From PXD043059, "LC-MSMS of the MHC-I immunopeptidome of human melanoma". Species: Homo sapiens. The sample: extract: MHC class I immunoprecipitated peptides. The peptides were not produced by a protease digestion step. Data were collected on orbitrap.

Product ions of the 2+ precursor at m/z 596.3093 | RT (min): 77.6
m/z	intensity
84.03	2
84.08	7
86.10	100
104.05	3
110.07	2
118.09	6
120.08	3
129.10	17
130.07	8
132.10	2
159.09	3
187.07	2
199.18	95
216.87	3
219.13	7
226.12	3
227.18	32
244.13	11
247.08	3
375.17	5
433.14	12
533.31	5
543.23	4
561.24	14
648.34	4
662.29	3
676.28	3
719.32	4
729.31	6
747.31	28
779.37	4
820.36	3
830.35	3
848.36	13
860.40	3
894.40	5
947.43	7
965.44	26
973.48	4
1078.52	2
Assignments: y1 118.09, y2 219.13, y4 533.31, y5 648.34, y6 779.37, y7 894.40, y8 965.44, y9 1078.52, b2 227.18, b8 973.48, y8-H2O 947.43, a2 199.18, internal AD 187.07, internal DK 244.13, internal DM 247.08, internal MDK 375.17, internal ADMD 433.14, K-NH3 immonium 84.08, L/I immonium 86.10, M immonium 104.05, W immonium 159.09
Best hit: IIADMDKWTV
How sure: 99%
Elemental formula: C54H86N12O16S
Precursor mass error: +2.9 ppm
Bonds covered: 8 of 9
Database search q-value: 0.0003
Protein match: Folliculin-interacting protein 1 (FNIP1, Q8TF40)
Location: 1050-1059
Taxon: Homo sapiens
Order taken from the database: K7-W8